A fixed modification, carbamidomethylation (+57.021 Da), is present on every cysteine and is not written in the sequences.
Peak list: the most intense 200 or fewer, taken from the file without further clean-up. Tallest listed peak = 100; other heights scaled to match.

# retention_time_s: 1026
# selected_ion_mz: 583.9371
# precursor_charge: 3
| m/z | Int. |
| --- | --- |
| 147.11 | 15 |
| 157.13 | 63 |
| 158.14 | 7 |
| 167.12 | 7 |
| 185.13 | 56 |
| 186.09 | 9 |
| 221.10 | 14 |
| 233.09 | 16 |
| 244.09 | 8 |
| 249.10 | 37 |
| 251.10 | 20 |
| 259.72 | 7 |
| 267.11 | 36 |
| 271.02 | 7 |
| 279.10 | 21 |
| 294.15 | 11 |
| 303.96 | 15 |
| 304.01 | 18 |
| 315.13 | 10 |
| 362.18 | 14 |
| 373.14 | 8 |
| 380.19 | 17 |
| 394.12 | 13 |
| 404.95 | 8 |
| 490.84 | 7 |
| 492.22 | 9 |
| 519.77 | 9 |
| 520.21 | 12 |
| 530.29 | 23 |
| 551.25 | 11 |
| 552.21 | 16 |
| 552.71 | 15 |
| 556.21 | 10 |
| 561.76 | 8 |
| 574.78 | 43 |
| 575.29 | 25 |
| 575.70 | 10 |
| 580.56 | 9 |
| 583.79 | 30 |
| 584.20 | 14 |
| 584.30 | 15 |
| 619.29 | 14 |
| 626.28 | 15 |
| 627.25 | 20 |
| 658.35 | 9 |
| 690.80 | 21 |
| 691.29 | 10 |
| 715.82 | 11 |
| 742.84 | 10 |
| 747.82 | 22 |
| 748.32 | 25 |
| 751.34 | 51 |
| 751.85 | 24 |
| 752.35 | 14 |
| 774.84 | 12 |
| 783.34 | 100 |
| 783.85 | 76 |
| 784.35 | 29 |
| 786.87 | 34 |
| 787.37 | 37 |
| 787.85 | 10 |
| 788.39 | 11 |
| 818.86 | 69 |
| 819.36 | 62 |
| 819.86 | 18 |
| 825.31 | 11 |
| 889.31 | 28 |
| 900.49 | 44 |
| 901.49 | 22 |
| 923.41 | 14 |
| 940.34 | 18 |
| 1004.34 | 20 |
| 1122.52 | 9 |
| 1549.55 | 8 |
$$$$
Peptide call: IAANEEAQDKEEQM(ox)K [0.99]
Mass error: +0.4 ppm
Share of listed intensity explained: 47%
Cleavages seen: 10 of 14
From protein: Nuclear autoantigenic sperm protein (NASP, Q2T9P4)
Species: Bos taurus
Measured neutral mass: 1748.789 Da
Order not fixed by the main ion series: A7-Q8, D9-E11, E12-Q13
Ion assignments: 147.11 (y1), 294.15 (y2), 551.25 (y4), 923.41 (y7), 1122.52 (y9), 561.76 (y9^2), 626.28 (y10^2), 690.80 (y11^2), 747.82 (y12^2), 783.34 (y13^2), 818.86 (y14^2), 185.13 (b2), 774.84 (y13-NH3^2), 786.87 (y14-CH4SO^2), 167.12 (b2-H2O), 157.13 (a2), 315.13 (ANE internal), 373.14 (NEE internal), 158.14 (a2+i), 748.32 (y12^2+i), 783.85 (y13^2+i), 784.35 (y13^2+2i), 787.37 (y14-CH4SO^2+i), 819.36 (y14^2+i), 819.86 (y14^2+2i)

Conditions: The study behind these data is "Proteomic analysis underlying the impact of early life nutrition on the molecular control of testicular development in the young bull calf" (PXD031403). Organism(s): Bos taurus. Protein cleavage by trypsin. For these measurements the instrument was Q Exactive and fragmentation was done by HCD.